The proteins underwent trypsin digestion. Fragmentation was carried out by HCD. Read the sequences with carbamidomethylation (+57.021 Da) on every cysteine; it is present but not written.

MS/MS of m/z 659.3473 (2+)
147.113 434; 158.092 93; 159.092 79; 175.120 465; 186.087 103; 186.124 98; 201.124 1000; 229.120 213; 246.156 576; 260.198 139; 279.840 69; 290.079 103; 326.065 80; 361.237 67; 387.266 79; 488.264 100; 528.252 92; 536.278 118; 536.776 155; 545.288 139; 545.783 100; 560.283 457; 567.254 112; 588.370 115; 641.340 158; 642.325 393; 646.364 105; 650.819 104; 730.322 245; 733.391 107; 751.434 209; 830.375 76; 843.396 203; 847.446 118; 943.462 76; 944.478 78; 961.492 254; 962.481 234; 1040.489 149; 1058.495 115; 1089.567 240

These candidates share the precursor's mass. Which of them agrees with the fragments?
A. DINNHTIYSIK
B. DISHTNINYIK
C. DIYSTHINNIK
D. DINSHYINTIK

DINSHYINTIK, candidate D. b and y ions matched in the spectrum: 7 for A, 6 for B, 6 for C and 13 for D.

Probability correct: 99%
Annotated peaks:
ion	m/z
y1	147.11
y2	260.20
y3	361.24
y5	588.37
y6	751.43
y8++	488.26
y9	1089.57
y9++	545.29
b2	229.12
b5	567.25
b6	730.32
b7	843.40
b9	1058.50
y9-H2O++	536.28
y9-NH3++	536.78
b9-H2O	1040.49
a2	201.12
p-NH3++	650.82